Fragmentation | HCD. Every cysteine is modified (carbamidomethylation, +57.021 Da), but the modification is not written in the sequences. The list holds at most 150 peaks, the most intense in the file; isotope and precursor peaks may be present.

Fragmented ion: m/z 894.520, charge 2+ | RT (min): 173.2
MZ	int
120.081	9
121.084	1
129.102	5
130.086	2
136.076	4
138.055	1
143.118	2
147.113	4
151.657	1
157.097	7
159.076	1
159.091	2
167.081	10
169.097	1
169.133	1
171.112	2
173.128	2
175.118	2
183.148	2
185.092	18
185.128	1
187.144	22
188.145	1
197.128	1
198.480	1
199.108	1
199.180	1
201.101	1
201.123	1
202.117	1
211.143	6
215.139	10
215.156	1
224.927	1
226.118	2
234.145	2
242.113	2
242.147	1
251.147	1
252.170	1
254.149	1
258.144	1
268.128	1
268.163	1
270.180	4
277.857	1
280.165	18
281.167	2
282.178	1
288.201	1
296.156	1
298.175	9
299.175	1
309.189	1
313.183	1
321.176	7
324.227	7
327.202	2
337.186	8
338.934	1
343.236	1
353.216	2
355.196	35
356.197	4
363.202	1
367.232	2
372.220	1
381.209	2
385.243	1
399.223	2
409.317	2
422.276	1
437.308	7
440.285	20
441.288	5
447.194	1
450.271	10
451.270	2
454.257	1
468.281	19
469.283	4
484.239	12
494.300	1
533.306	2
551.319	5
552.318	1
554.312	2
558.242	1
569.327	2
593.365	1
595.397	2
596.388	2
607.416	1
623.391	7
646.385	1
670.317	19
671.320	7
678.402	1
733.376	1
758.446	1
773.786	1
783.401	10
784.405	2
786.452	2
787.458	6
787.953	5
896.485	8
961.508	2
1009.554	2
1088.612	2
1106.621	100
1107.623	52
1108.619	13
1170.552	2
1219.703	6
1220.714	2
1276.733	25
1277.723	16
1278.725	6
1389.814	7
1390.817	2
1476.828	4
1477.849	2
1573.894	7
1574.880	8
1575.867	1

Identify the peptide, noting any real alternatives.
- TLPSIGIPLLLWYSSK: secure, 99%

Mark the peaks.
  129.102 y1-H2O
  130.086 y1-NH3
  136.076 immonium Y
  143.118 IG-CO internal
  147.113 y1
  157.097 PS-CO internal
  159.091 immonium W
  167.081 PS-H2O internal
  171.112 IG internal
  173.128 SI-CO internal
  183.148 LP-CO internal
  185.092 PS internal
  187.144 a2
  188.145 a2 isotope
  197.128 b2-H2O
  201.123 SI internal
  211.143 LP internal
  215.139 b2
  234.145 y2
  258.144 SIG internal
  268.163 GIP internal
  280.165 LPS-H2O internal
  281.167 LPS-H2O internal isotope
  298.175 LPS internal
  299.175 LPS internal isotope
  321.176 y3
  324.227 IPL internal
  355.196 PSIG internal
  356.197 PSIG internal isotope
  381.209 b4-H2O
  399.223 b4
  437.308 IPLL internal
  468.281 PSIGI internal
  469.283 PSIGI internal isotope
  484.239 y4
  494.300 b5-H2O
  551.319 b6-H2O
  552.318 b6-H2O isotope
  569.327 b6
  623.391 PLLLW internal
  670.317 y5
  671.320 y5 isotope
  783.401 y6
  784.405 y6 isotope
  786.452 PLLLWY internal
  787.458 y14 2+
  787.953 y14 2+ isotope
  896.485 y7
  1088.612 y9-H2O
  1106.621 y9
  1107.623 y9 isotope
  1108.619 y9 2nd isotope
  1219.703 y10
  1220.714 y10 isotope
  1276.733 y11
  1389.814 y12
  1390.817 y12 isotope
  1476.828 y13
  1573.894 y14

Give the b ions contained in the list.
b2, b4 and b6.

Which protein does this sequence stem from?
Translocon-associated protein subunit beta (SSR2, P43308), residues 157 to 172.